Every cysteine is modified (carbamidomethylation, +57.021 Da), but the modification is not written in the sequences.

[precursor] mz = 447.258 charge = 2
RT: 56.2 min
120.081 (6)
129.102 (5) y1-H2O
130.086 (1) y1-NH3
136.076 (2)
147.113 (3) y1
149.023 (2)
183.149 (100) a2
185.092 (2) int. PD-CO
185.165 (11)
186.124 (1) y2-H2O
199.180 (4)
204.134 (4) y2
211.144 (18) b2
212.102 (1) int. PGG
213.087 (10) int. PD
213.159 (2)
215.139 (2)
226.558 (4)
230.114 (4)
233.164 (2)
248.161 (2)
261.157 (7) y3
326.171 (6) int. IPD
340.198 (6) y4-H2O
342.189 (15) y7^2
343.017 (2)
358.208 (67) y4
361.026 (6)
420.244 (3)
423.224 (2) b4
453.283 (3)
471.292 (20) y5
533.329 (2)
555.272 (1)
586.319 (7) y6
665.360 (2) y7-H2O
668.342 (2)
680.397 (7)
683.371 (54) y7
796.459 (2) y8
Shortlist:
1. PIPDLPGGK (prob. 0.99)
Chemical formula: C41H68N10O12 | Monoisotopic mass: 892.5018 Da | Backbone bonds with an ion: 8 of 8 | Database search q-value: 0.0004 | Species: Fervidobacterium changbaicum | Observed mass: 892.501 Da | Order taken from the database: none

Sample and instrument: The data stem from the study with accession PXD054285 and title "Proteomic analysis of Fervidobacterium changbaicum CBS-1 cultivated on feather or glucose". organism=Fervidobacterium changbaicum. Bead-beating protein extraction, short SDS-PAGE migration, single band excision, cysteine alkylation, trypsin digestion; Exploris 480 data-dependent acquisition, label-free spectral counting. Proteins were cut into peptides with trypsin. Measurements were performed with Orbitrap Exploris 480 as the instrument.